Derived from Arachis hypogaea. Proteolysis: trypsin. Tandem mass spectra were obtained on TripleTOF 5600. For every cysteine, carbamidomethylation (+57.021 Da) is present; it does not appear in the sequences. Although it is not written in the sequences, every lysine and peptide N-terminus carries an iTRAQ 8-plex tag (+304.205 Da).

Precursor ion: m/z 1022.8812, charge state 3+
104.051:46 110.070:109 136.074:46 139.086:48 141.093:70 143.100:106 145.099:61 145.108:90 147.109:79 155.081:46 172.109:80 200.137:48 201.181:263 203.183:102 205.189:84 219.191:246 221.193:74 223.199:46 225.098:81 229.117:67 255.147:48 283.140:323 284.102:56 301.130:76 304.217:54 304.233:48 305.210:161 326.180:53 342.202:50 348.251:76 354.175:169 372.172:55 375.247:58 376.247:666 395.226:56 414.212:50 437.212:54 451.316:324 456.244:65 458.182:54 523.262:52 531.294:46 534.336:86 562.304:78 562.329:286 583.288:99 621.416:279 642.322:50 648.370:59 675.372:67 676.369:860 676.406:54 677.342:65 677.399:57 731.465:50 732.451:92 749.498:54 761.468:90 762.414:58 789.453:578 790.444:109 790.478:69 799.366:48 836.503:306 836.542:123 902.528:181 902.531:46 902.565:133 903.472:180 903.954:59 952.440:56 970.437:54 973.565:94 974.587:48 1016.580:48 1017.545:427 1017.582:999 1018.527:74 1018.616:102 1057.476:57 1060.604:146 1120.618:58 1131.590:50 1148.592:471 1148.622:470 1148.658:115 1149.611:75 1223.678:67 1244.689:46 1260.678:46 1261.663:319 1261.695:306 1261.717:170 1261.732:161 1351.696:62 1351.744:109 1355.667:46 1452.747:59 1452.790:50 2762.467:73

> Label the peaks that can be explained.
104.051 [imm(M)] | 110.070 [imm(H)] | 136.074 [imm(Y)] | 155.081 [PG internal] | 225.098 [SH internal] | 229.117 [ID internal] | 283.140 [PGQ internal] | 301.130 [WN internal] | 305.210 [tag ion] | 342.202 [IID internal] | 348.251 [a(1)] | 354.175 [PGQA internal] | 375.247 [y(4)^2] | 376.247 [b(1)] | 414.212 [WNI internal] | 451.316 [y(1)] | 456.244 [NIID internal] | 534.336 [a(2)] | 562.329 [b(2)] | 621.416 [y(3)] | 648.370 [a(3)] | 676.369 [b(3)] | 732.451 [y(4)-17] | 762.414 [y(12)^2] | 789.453 [b(4)] | 836.503 [y(5)] | 902.531 [b(5)] | 903.472 [y(15)^2] | 973.565 [y(6)] | 1017.582 [b(6)] | 1060.604 [y(7)] | 1120.618 [a(7)] | 1131.590 [b(7)-17] | 1148.622 [b(7)] | 1223.678 [y(8)] | 1244.689 [b(8)-17] | 1261.695 [b(8)] | 1351.744 [y(10)] | 1452.790 [y(11)]

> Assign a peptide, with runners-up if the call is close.
AWNIIDMIPGQATGAYSHSQGIK
P(correct): 0.99
Next best: none close

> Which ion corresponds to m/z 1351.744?
The ion y(10) gives the peak at m/z 1351.744; it corresponds to the last 10 residues (GAYSHSQGIK), charge 1+.

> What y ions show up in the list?
y1, y3, y4, y5, y6, y7, y8, y10, y11, y12 and y15.